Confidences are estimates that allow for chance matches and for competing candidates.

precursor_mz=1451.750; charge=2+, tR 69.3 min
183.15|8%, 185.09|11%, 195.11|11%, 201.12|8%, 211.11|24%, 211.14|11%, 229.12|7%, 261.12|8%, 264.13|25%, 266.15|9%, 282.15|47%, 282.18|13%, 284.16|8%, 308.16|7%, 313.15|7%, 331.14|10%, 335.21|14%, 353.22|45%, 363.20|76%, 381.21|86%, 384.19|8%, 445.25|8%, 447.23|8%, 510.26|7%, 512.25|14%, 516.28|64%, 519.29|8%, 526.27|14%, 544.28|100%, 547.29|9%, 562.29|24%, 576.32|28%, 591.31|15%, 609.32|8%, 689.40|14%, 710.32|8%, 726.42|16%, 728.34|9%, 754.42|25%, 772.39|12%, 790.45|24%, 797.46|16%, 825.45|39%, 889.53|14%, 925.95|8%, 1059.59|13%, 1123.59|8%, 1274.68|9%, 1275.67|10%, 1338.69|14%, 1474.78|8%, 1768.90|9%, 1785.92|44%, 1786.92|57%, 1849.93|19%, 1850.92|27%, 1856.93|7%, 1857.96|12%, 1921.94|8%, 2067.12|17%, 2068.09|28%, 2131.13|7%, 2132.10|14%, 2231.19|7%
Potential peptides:
- (+26)-TTPPSVYPLAPGSAAQTNSM(ox)VTLGC(cam)LVK, probability 40%
- other, probability 60%
Fragment ions:
183.15|8% ?, 185.09|11% ?, 195.11|11% ?, 201.12|8% a2, 211.11|24% b2-H2O, 211.14|11% ?, 229.12|7% b2, 261.12|8% ?, 264.13|25% ?, 266.15|9% ?, 282.15|47% ?, 282.18|13% ?, 284.16|8% ?, 308.16|7% b3-H2O, 313.15|7% ?, 331.14|10% ?, 335.21|14% ?, 353.22|45% ?, 363.20|76% ?, 381.21|86% ?, 384.19|8% ?, 445.25|8% ?, 447.23|8% ?, 510.26|7% b5, 512.25|14% ?, 516.28|64% ?, 519.29|8% y4, 526.27|14% ?, 544.28|100% ?, 547.29|9% ?, 562.29|24% ?, 576.32|28% y5, 591.31|15% b6-H2O, 609.32|8% b6, 689.40|14% y6, 710.32|8% ?, 726.42|16% ?, 728.34|9% ?, 754.42|25% ?, 772.39|12% b7, 790.45|24% y7, 797.46|16% ?, 825.45|39% ?, 889.53|14% y8, 925.95|8% ?, 1059.59|13% y10-CH4SO, 1123.59|8% y10, 1274.68|9% y12-CH4SO, 1275.67|10% ?, 1338.69|14% y12, 1474.78|8% ?, 1768.90|9% ?, 1785.92|44% y18-CH4SO, 1786.92|57% y18-CH4SO iso1, 1849.93|19% y18, 1850.92|27% y18 iso1, 1856.93|7% ?, 1857.96|12% ?, 1921.94|8% ?, 2067.12|17% ?, 2068.09|28% ?, 2131.13|7% ?, 2132.10|14% ?, 2231.19|7% ?

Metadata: The digest was prepared with trypsin. MS instrument: Q Exactive | fragmentation: HCD.